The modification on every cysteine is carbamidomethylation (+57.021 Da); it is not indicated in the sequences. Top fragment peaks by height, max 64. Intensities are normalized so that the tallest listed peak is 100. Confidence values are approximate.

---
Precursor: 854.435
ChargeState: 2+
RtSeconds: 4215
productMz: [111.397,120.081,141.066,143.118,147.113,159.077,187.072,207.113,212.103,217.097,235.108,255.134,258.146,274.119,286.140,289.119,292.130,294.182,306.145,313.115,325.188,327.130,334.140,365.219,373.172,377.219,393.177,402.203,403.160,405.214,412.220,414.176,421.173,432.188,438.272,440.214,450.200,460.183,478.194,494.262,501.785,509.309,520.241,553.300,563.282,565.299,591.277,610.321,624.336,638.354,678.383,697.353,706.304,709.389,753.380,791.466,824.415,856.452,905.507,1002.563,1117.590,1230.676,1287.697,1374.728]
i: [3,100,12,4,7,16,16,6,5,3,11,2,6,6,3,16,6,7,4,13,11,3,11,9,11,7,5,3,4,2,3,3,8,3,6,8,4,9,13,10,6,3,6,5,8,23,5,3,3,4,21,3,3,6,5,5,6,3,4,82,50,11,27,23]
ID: N(deam)AFSGIDPNIIAEAFK
Confidence: very strong, 99%
PTMs: deamidation on N1
Share of listed intensity explained: 84%
Observed mass: 1706.855 Da
Stretches of unproven order: N1-A2
Peak identities: 120.081: immonium F, 147.113: y1, 159.077: a2, 187.072: b2, 207.113: internal-FS-CO, 212.103: internal-PN, 217.097: internal-FS-H2O, 235.108: internal-FS, 258.146: internal-SGI, 274.119: internal-FSG-H2O, 286.140: internal-GID, 292.130: internal-FSG, 294.182: y2, 306.145: a3, 325.188: internal-PNI, 327.130: internal-DPN, 334.140: b3, 365.219: y3, 373.172: internal-SGID, 393.177: a4, 403.160: b4-H2O, 405.214: internal-FSGI, 421.173: b4, 438.272: internal-PNII, 440.214: internal-IDPN, 450.200: a5, 460.183: b5-H2O, 478.194: b5, 494.262: y4, 501.785: y9^2, 509.309: internal-PNIIA, 563.282: a6, 565.299: y5, 591.277: b6, 638.354: internal-PNIIAE, 678.383: y6, 706.304: b7, 791.466: y7, 905.507: y8, 1002.563: y9, 1117.590: y10, 1230.676: y11, 1287.697: y12, 1374.728: y13

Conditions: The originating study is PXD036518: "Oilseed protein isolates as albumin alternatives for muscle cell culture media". Experimental condition: organism: Brassica napus; material: rapeseed protein isolate; extract: alkaline extraction, acid precipitation, soluble at pH 7.2, ultrafiltration 3 kDa. The digest was prepared with trypsin. These are HCD spectra acquired on Orbitrap Exploris 480.